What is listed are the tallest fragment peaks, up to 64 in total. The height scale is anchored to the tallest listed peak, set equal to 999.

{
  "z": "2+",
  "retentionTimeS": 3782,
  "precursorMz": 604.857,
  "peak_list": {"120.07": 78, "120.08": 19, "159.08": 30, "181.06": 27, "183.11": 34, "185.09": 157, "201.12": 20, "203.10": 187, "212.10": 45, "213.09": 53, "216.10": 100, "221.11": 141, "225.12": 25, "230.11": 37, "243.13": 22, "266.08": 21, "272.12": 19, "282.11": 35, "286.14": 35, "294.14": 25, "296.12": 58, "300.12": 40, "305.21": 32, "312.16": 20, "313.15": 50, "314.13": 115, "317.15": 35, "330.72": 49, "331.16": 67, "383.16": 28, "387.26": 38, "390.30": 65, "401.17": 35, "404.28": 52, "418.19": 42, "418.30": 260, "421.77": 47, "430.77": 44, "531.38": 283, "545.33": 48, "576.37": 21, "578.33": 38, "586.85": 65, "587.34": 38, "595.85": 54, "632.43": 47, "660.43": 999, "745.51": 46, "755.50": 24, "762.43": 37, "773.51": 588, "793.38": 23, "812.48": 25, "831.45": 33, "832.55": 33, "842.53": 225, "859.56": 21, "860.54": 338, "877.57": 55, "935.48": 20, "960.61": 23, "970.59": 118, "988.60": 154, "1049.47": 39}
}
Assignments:
  120.07 y1 +T
  221.11 y2 +T
  418.30 b1 +[TMTpro]-I
  531.38 b2 +I
  660.43 b3 +E
  773.51 b4 +L
  860.54 b5 +S
  988.60 b6 +Q
  203.10 y2-H2O
  331.16 y3-H2O
  418.19 y4-H2O
  755.50 b4-H2O
  842.53 b5-H2O
  970.59 b6-H2O
  390.30 a1
  632.43 a3
  745.51 a4
  832.55 a5
  960.61 a6
  595.85 parent-H2O^2+
  183.11 int. LS-H2O
  201.12 int. LS
  212.10 int. QT-H2O
  216.10 int. SQ
  225.12 int. IE-H2O
  230.11 int. QT
  243.13 int. IE
  317.15 int. SQT
  305.21 whole tag
Leading candidate: [TMTpro]-IIELSQTT [very high]
Modified residues: a TMTpro tag on the N-terminus; Chemical formula: C47[13C]7H94N10[15N]2O18; Share of listed intensity explained: 74%; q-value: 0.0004; Protein: Neural cell adhesion molecule 2 (Ncam2, O35136); Position in protein: 504-511; Taxon: Mus musculus; Termini: one end was not made by the enzyme

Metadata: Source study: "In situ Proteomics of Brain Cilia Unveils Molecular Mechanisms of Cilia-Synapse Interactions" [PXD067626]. The origin of the sample is Mus musculus. Proximity biotinylation with an Arl13b-TurboID knock-in mouse was used to map the proteome of primary cilia in brain and compare it with kidney cilia. Streptavidin-enriched biotinylated proteins from TurboID and control tissues were quantified by multiplexed TMTpro proteomics after high-pH fractionation. Streptavidin bead enrichment of biotinylated proteins, on-bead trypsin digestion, TMTpro labelling, pooling, high-pH reversed-phase fractionation (6 or 12 fractions); nanoLC on Accucore C18 with FAIMS on Orbitrap Exploris 480 or Ascend, HCD MS2. Digest: trypsin. Ions fragmented via HCD.